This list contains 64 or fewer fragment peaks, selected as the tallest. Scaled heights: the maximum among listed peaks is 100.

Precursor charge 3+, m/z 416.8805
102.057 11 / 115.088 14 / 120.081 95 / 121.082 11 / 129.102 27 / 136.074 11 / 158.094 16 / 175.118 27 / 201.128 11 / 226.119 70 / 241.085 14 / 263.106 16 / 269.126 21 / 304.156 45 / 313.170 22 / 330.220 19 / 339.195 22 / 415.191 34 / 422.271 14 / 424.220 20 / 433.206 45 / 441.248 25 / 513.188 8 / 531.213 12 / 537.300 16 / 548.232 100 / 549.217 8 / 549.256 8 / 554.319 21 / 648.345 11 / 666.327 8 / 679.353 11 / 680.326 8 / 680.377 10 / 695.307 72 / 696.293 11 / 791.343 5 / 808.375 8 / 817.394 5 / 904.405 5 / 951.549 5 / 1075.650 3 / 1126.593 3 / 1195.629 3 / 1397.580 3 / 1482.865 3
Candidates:
1. KSPQLFDEER | 99%
Mods: none
Theoretical neutral mass: 1247.6146 Da
Bonds covered: 6 of 9
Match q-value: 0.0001
From protein: Unconventional myosin-Id (MYO1D, G1SVB5)
Location: 611-620
Measured neutral mass: 1247.620 Da
Stretches of unproven order: K1-Q4
Ion assignments:
  120.081 immonium F
  158.094 y1-NH3
  175.118 y1
  226.119 internal PQ
  304.156 y2
  415.191 y3-H2O
  424.220 b4-NH3
  433.206 y3
  441.248 b4
  531.213 y4-NH3
  537.300 b5-NH3
  548.232 y4
  554.319 b5
  695.307 y5
  791.343 y6-NH3
  808.375 y6

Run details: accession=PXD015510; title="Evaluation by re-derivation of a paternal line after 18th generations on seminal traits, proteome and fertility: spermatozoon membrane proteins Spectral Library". The sample was taken from Oryctolagus cuniculus cuniculus. Sample details: strain: paternal line R; material: spermatozoa. The peptides result from digestion with trypsin. Run on TripleTOF 5600.